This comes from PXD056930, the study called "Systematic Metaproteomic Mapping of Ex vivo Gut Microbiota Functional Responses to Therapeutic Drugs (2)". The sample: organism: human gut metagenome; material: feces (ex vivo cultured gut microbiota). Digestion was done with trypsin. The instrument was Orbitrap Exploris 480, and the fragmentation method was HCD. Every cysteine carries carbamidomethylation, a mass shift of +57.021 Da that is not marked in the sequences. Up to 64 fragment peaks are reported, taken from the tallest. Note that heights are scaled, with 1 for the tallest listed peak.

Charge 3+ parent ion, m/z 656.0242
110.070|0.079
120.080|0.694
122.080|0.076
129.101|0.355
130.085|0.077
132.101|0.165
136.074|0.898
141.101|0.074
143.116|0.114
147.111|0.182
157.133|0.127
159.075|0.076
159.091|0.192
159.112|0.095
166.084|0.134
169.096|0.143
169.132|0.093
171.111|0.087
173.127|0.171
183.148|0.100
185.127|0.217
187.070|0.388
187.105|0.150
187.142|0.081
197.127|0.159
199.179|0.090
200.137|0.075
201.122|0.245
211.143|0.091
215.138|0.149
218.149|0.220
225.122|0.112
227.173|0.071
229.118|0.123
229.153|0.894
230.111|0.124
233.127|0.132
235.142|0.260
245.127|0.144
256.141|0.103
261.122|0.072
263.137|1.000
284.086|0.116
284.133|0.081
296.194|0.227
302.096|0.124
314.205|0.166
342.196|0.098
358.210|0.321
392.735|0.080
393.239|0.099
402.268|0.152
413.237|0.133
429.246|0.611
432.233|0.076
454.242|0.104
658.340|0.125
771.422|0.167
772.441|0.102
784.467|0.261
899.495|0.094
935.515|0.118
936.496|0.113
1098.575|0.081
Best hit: KSIEEALPYYENVLGLK
Match confidence: likely
Observed mass: 1965.051 Da
Fragment assignments: y1-18 (129.101), y1-17 (130.085), imm Y (136.074), y1 (147.111), y3^2 (159.112), b6 (658.340), b7 (771.422), y7 (772.441), y8 (935.515), y9 (1098.575)